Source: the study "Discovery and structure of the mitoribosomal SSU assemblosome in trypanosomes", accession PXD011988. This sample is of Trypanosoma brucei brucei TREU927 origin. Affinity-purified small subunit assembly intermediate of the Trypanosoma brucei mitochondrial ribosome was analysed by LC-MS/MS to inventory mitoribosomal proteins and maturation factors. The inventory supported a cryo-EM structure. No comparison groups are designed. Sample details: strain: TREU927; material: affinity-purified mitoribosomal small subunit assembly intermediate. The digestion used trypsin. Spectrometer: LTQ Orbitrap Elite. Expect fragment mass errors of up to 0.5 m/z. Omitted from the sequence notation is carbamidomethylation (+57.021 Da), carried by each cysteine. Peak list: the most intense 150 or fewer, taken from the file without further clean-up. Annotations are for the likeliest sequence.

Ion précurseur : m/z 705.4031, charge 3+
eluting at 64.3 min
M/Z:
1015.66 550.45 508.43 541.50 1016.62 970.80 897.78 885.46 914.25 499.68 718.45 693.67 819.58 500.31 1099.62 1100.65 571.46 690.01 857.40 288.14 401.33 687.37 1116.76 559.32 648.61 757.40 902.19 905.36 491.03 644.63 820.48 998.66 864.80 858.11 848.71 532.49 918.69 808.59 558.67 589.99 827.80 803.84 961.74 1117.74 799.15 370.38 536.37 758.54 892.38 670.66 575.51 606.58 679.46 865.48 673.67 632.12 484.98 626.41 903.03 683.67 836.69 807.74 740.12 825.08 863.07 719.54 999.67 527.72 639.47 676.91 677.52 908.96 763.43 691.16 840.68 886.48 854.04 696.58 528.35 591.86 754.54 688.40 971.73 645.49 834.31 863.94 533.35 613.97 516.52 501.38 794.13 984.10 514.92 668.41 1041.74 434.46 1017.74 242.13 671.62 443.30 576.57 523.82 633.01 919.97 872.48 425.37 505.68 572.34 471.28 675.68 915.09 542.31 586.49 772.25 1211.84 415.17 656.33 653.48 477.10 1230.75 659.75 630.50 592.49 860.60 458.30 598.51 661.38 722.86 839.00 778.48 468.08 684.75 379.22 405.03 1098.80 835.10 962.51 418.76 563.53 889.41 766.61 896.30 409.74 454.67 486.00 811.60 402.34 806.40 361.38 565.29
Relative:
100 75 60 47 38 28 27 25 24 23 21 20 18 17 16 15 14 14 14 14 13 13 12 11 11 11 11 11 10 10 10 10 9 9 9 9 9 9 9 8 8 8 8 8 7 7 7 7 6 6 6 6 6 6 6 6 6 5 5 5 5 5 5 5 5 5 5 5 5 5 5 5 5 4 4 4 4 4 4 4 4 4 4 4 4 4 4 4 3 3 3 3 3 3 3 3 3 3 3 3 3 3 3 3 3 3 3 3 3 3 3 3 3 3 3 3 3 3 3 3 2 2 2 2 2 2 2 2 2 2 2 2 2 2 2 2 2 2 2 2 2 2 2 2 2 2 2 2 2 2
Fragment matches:
288.14: y2
401.33: y3
402.34: y3 isotope
415.17: b3
491.03: b9-H2O(2+)
508.43: y9(2+)
541.50: b10-H2O(2+)
550.45: b10(2+)
559.32: y10(2+)
571.46: y5
572.34: y5 isotope
589.99: b11-H2O(2+)
648.61: b12(2+)
690.01: b13-H2O(2+)
718.45: y6
719.54: y6 isotope
757.40: b7
758.54: b7 isotope
819.58: y7
820.48: y7 isotope
848.71: b16-H2O(2+)
857.40: b16(2+) or a8
885.46: b8
886.48: b8 isotope
914.25: b17(2+)
918.69: y8
970.80: b18(2+) or y18-H2O(2+)
998.66: b9 or y9-NH3
1015.66: y9
1016.62: y9 isotope
1099.62: b10
1100.65: b10 isotope
1116.76: y10
1117.74: y10 isotope
Candidate: REEAGTLQLTPVTFAVLIR [secure]
Calculated mass: 2113.1895 Da
Explained intensity: 55%
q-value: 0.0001
Species: Trypanosoma brucei
Residues whose order the peaks leave open: R1-E3, A4-L7, A15-V16, I18-R19